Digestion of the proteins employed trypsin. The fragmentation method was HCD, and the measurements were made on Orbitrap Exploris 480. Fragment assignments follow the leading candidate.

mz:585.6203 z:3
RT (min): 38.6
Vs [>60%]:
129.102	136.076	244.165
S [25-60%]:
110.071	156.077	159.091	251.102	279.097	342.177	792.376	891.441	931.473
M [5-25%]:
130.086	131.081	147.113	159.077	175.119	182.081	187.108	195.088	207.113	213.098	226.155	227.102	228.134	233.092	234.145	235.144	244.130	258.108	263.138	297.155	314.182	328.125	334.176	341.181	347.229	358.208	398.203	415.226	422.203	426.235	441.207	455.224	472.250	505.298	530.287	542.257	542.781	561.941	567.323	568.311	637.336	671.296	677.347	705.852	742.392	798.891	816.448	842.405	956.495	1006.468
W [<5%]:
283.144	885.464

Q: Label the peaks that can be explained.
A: 156.077 y1, 213.098 y2, 328.125 y3, 441.207 y4, 542.257 y5, 671.296 y6, 705.852 y12++, 798.891 y13++, 842.405 y14++, 561.941 y14+++, 159.077 b2, 956.495 b8, 542.781 b9++, 195.088 y2-H2O, 455.224 y8-H2O++, 131.081 a2, 110.071 immonium H, 159.091 immonium W

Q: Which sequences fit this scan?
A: ASWTRPEKQETLDGH (prob. 99%)